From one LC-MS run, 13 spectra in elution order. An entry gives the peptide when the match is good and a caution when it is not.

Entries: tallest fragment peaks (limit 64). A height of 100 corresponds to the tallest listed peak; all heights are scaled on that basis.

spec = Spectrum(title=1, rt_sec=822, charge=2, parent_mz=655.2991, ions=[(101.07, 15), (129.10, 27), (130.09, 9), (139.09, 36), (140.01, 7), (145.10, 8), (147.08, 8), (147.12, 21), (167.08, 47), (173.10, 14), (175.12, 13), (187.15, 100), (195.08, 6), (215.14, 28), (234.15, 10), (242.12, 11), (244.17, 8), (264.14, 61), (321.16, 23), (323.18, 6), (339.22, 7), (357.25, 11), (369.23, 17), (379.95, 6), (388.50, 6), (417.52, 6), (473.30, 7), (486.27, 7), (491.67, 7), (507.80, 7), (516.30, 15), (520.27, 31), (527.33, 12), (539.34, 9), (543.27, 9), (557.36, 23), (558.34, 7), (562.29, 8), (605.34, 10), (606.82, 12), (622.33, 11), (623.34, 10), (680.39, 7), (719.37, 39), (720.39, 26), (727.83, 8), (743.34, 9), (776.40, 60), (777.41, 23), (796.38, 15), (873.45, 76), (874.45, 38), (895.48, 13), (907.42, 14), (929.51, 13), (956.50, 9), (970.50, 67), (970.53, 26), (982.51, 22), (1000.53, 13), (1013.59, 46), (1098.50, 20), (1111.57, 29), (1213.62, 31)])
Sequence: TAS(ph)PPGPPQYSK
Confidence: firm
Other possibilities: none
Peak identities: 147.12: y1, 234.15: y2, 622.33: y5, 719.37: y6, 776.40: y7, 873.45: y8, 970.50: y9, 173.10: b2, 129.10: y1-H2O, 130.09: y1-NH3, 520.27: y10-H3PO4^2, 242.12: b3-H3PO4, 145.10: a2, 101.07: imm(Q)

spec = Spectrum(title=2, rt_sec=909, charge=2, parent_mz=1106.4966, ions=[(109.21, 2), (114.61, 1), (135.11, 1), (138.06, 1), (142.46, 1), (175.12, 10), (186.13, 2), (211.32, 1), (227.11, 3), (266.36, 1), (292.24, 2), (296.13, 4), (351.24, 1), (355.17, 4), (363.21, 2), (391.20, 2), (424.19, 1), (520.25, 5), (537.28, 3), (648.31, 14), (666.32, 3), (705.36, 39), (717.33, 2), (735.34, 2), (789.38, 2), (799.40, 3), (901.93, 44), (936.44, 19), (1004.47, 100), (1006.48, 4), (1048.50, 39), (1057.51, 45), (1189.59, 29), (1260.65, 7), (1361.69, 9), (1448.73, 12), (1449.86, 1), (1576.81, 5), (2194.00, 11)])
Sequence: ELS(ph)PEQSTAGKPSDGSSALDR
Confidence: good
Other possibilities: none
Peak identities: 175.12: y1, 705.36: y7, 1004.47: y10, 1189.59: y12, 1260.65: y13, 1361.69: y14, 1448.73: y15, 901.93: y18^2, 936.44: y19-H3PO4^2, 666.32: b6-H3PO4, 1057.51: precursor-H3PO4^2, 186.13: internal GK, 227.11: internal PE

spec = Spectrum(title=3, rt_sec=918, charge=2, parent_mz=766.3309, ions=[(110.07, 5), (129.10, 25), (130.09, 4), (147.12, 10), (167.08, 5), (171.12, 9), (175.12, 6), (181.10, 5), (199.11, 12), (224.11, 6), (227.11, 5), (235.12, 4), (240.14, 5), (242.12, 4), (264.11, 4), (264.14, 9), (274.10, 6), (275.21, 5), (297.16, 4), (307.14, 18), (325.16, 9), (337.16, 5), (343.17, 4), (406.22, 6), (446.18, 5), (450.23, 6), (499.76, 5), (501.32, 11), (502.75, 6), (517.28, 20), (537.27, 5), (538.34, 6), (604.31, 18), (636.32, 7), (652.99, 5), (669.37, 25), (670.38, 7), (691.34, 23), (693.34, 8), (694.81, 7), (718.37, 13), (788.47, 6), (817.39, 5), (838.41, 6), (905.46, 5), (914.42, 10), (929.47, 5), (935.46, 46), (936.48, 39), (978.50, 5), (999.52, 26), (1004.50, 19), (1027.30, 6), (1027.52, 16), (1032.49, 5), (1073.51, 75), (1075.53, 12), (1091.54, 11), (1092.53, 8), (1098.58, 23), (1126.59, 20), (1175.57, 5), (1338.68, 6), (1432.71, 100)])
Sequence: SGPTSS(ph)PFSSPASSR
Confidence: firm
Other possibilities: none
Peak identities: 175.12: y1, 517.28: y5, 604.31: y6, 691.34: y7, 838.41: y8, 935.46: y9, 242.12: b3, 343.17: b4, 1004.50: y10-H3PO4, 502.75: y10-H3PO4^2, 1091.54: y11-H3PO4, 224.11: b3-H2O, 325.16: b4-H2O

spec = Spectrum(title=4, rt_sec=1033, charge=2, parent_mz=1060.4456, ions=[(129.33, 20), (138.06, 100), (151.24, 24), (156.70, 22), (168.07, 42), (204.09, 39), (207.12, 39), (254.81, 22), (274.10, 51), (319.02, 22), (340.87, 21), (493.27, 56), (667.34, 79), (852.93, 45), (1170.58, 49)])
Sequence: SFNYSPSSSTSEVS(ph)STSASK
Confidence: speculative
Other possibilities: SFNYSPSSSTSEVSS(ph)TSASK - speculative; SFNYS(ph)PSSSTSEVSSTSASK - speculative; SFNYSPSSSTSEVSSTS(ph)ASK - speculative
The fragments leave the site open.
Peak identities, taking the likeliest candidate: 493.27: y5, 207.12: a2

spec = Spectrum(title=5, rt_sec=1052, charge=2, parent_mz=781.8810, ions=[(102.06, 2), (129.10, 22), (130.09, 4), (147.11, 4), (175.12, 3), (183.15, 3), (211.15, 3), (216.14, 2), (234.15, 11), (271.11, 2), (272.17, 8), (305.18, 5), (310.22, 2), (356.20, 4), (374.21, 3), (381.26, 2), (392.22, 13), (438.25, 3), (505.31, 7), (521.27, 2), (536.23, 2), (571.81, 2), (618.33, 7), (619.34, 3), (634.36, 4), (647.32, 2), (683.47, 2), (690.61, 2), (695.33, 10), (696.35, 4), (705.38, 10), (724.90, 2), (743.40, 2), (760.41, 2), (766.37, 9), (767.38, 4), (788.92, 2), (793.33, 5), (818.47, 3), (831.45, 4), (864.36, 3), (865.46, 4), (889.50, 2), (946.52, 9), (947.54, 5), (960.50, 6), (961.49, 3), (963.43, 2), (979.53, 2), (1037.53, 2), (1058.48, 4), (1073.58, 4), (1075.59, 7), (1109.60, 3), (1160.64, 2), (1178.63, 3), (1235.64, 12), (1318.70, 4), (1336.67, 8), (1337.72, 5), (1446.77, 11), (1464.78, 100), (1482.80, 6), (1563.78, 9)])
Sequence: KTGS(ph)YGALAEISASK
Confidence: good
Other possibilities: none
Peak identities: 147.11: y1, 234.15: y2, 305.18: y3, 392.22: y4, 505.31: y5, 634.36: y6, 705.38: y7, 818.47: y8, 889.50: y9, 946.52: y10, 1109.60: y11, 1058.48: b10, 129.10: y1-H2O, 130.09: y1-NH3, 216.14: y2-H2O, 374.21: y4-H2O, 1178.63: y12-H3PO4, 1235.64: y13-H3PO4, 618.33: y13-H3PO4^2, 1336.67: y14-H3PO4, 356.20: b4-H3PO4, 647.32: b7-H3PO4, 760.41: b8-H3PO4, 831.45: b9-H3PO4, 960.50: b10-H3PO4, 1073.58: b11-H3PO4, 1318.70: b14-H3PO4, 102.06: imm(E)

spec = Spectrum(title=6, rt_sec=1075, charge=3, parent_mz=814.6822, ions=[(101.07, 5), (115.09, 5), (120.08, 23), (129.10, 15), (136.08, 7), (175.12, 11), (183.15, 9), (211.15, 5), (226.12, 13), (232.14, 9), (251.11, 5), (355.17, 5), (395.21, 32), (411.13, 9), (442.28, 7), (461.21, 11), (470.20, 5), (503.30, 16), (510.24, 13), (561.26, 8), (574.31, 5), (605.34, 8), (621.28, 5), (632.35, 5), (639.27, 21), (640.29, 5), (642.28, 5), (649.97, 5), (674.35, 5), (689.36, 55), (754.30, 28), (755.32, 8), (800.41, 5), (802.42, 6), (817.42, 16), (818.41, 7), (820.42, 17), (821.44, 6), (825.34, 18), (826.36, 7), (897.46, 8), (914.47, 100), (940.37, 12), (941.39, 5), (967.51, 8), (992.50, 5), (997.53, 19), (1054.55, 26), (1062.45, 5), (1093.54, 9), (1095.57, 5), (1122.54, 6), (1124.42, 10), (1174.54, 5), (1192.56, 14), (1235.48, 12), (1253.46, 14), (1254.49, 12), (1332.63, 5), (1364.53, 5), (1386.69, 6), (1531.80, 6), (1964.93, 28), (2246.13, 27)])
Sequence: LPAPQEDTAS(ph)EAGT(ph)PQGEVQTR
Confidence: tentative
Other possibilities: LPAPQEDT(ph)ASEAGT(ph)PQGEVQTR - speculative
The fragments leave the site open.
Peak identities, taking the likeliest candidate: 503.30: y4, 689.36: y6, 817.42: y7, 914.47: y8, 1054.55: y10-H3PO4, 1192.56: b12-H3PO4, 183.15: a2

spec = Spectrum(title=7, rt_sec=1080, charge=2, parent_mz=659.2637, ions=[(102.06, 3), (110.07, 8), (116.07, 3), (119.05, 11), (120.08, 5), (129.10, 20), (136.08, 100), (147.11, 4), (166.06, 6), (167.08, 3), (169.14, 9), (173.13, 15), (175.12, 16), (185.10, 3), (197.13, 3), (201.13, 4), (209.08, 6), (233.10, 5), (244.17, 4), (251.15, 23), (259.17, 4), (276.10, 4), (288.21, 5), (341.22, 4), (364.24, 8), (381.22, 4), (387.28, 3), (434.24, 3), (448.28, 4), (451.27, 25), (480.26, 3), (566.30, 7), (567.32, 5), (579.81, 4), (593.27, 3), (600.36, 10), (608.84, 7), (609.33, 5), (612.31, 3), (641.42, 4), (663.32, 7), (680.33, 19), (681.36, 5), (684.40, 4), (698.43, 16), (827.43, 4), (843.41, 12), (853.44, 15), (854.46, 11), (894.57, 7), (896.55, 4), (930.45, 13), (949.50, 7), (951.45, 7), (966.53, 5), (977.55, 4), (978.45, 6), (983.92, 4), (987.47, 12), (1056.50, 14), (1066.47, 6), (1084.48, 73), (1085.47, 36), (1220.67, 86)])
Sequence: YS(ph)GSYNDYLR
Confidence: firm
Other possibilities: none
Peak identities: 175.12: y1, 288.21: y2, 451.27: y3, 566.30: y4, 680.33: y5, 843.41: y6, 930.45: y7, 987.47: y8, 434.24: y3-NH3, 663.32: y5-NH3, 1056.50: y9-H3PO4, 233.10: b2-H3PO4, 136.08: imm(Y)

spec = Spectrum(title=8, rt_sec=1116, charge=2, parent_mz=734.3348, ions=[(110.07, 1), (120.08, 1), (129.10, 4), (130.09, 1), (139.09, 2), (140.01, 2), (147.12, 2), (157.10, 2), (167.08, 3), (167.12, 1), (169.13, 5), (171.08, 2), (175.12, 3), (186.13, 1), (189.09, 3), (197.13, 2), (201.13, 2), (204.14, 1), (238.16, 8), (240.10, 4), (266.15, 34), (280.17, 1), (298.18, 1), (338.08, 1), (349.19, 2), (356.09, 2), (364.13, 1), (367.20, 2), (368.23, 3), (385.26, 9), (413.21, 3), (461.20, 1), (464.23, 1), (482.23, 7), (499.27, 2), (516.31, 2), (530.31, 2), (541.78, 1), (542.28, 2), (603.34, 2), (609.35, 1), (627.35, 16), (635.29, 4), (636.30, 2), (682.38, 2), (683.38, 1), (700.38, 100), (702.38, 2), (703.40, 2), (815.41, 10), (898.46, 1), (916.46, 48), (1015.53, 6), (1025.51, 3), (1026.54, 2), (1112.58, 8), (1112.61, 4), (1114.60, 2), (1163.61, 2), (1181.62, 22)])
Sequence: STS(ph)PVTDPSMPIR
Confidence: firm
Other possibilities: none
Peak identities: 175.12: y1, 385.26: y3, 516.31: y4, 603.34: y5, 700.38: y6, 815.41: y7, 916.46: y8, 1015.53: y9, 1112.58: y10, 189.09: b2, 368.23: y3-NH3, 499.27: y4-NH3, 682.38: y6-H2O, 898.46: y8-H2O, 1181.62: y11-H3PO4, 171.08: b2-H2O, 338.08: b3-H2O

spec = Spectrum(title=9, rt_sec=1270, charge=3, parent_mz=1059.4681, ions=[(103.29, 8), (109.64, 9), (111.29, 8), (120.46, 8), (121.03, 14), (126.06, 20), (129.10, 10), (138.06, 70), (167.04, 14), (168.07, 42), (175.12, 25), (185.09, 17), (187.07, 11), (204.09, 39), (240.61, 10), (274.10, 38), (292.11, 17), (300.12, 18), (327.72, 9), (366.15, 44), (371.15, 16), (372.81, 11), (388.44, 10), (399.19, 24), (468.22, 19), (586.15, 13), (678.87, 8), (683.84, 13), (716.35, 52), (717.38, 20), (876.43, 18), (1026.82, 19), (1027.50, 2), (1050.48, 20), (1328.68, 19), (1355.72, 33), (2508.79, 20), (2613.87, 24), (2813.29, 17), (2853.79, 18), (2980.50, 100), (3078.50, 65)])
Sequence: (ac)-AADVS(ph)VTHRPPLSPEAEAEAET(ph)PETVDR
Confidence: tentative
Other possibilities: (ac)-AADVS(ph)VTHRPPLSPEAEAEAETPET(ph)VDR - speculative; (ac)-AADVSVT(ph)HRPPLSPEAEAEAET(ph)PETVDR - speculative; (ac)-AADVSVTHRPPLS(ph)PEAEAEAET(ph)PETVDR - speculative
The fragments leave the site open.
Peak identities, taking the likeliest candidate: 175.12: y1, 185.09: b2, 300.12: b3, 399.19: b4, 683.84: b12^2, 1050.48: y19-H2O^2, 468.22: b5-H3PO4, 1355.72: b13-H3PO4, 1026.82: precursor-H3PO4^3, 366.15: internal VS(ph)V

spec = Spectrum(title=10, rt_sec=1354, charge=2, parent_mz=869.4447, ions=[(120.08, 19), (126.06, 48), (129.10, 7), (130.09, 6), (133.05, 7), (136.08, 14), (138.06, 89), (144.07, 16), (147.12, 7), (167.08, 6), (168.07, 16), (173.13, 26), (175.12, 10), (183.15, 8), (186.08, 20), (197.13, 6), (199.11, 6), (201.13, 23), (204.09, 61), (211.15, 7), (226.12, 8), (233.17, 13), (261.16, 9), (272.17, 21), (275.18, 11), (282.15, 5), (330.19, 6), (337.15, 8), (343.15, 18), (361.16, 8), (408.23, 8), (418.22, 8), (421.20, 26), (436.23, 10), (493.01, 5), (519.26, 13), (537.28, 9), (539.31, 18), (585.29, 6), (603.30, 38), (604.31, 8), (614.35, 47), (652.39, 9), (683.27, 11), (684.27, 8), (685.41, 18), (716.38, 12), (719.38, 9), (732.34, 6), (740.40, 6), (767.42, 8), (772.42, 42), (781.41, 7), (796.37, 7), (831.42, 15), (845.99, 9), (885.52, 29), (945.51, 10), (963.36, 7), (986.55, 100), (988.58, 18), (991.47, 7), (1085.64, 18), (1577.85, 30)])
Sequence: SLSS(ph)PTVTLSAPLEGAK
Confidence: fair
Other possibilities: SLS(ph)SPTVTLSAPLEGAK - speculative
The fragments leave the site open.
Peak identities, taking the likeliest candidate: 147.12: y1, 275.18: y3, 614.35: y6, 685.41: y7, 772.42: y8, 885.52: y9, 986.55: y10, 1085.64: y11, 201.13: b2, 129.10: y1-H2O, 130.09: y1-NH3, 173.13: a2

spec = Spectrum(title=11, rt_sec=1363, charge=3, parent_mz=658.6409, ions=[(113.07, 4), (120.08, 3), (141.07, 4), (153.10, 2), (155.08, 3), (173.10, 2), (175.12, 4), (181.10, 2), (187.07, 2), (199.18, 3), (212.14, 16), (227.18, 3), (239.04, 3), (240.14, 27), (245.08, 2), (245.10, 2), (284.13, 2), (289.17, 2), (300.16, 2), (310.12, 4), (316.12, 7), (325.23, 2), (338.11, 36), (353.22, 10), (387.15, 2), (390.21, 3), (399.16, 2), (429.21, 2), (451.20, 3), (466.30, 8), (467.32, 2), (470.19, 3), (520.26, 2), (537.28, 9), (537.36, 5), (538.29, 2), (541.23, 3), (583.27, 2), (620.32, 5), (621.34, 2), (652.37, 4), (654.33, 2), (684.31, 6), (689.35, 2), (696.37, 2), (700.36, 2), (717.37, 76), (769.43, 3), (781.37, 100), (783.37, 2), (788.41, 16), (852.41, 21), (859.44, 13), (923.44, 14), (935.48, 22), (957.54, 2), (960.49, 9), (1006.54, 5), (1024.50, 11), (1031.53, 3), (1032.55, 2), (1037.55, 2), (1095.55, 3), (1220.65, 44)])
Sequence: S(ph)AVLLADEATAAPM(ox)FTNR
Confidence: firm
Other possibilities: none
Peak identities: 175.12: y1, 289.17: y2, 390.21: y3, 537.28: y4, 684.31: y5, 781.37: y6, 852.41: y7, 923.44: y8, 1024.50: y9, 1095.55: y10, 239.04: b2, 338.11: b3, 451.20: b4, 520.26: y4-NH3, 620.32: y5-CH4SO, 717.37: y6-CH4SO, 788.41: y7-CH4SO, 960.49: y9-CH4SO, 1031.53: y10-CH4SO, 859.44: y16-H2O^2, 141.07: b2-H3PO4, 240.14: b3-H3PO4, 353.22: b4-H3PO4, 466.30: b5-H3PO4, 652.37: b7-H3PO4, 310.12: a3, 187.07: internal AD, 227.18: internal LL, 316.12: internal ADE, 387.15: internal ADEA, 120.08: imm(F)

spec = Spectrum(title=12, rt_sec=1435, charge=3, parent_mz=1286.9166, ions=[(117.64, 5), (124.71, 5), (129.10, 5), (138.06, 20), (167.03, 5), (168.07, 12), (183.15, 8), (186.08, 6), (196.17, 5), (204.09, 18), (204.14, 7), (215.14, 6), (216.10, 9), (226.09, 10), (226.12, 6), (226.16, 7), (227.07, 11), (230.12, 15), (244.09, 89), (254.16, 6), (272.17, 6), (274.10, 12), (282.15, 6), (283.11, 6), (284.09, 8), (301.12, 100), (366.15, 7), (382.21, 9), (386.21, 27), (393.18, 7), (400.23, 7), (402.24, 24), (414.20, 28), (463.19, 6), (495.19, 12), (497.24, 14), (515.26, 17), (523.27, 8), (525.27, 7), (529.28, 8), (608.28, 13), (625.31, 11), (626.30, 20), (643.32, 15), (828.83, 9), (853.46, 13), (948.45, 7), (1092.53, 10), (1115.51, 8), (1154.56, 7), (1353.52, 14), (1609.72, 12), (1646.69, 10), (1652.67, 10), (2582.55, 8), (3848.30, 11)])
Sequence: NEGITQPLPDSPKPM(ox)GTDQAIDALSSDFTC(cam)SS(ph)PTGK
Confidence: tentative
Other possibilities: NEGITQPLPDSPKPM(ox)GTDQAIDALSSDFTC(cam)S(ph)SPTGK - speculative
The fragments leave the site open.
Peak identities, taking the likeliest candidate: 204.14: y2, 402.24: y4, 1353.52: y12, 1652.67: y15, 244.09: b2, 301.12: b3, 414.20: b4, 515.26: b5, 643.32: b6, 853.46: b8, 129.10: y1-H2O, 226.09: b2-H2O, 227.07: b2-NH3, 283.11: b3-H2O, 284.09: b3-NH3, 497.24: b5-H2O, 625.31: b6-H2O, 216.10: a2, 215.14: internal IT, 226.12: internal QP, 226.16: internal PK, 525.27: internal PDSPK

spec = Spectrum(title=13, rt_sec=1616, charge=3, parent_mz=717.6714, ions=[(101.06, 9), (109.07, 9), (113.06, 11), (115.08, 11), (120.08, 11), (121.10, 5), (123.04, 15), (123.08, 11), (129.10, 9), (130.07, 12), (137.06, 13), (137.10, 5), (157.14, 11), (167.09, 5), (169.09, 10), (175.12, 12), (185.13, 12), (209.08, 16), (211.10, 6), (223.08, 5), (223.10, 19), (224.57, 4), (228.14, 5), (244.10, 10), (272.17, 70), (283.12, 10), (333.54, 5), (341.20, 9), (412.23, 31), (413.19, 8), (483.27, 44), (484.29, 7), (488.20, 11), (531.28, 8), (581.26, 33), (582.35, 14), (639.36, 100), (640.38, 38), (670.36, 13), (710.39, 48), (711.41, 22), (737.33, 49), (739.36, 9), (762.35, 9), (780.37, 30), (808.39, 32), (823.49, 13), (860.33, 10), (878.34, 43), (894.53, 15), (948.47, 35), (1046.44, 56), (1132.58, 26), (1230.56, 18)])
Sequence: DAGLS(ph)PEQPALALAGVAAS(ph)PR
Confidence: firm
Other possibilities: none
Peak identities: 175.12: y1, 272.17: y2, 737.33: y7, 808.39: y8, 244.10: b3, 878.34: b8, 1046.44: b10, 1230.56: b12, 341.20: y3-H3PO4, 412.23: y4-H3PO4, 483.27: y5-H3PO4, 582.35: y6-H3PO4, 639.36: y7-H3PO4, 710.39: y8-H3PO4, 823.49: y9-H3PO4, 894.53: y10-H3PO4, 780.37: b8-H3PO4, 860.33: b8-H2O, 1132.58: b12-H3PO4, 228.14: internal AGV

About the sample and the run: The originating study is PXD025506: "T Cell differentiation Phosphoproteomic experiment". The biological source of the sample is Mus musculus. Conditions of this sample: strain: D10.G4.1 T cell line; material: CD4+ T cells; time: 10 min; medium: RPMI 1640 with 10% fetal bovine serum and IL-2; extract: Fe-NTA phosphopeptide enrichment of tryptic digest. Proteolytic enzyme: trypsin. The instrument used was Q Exactive HF.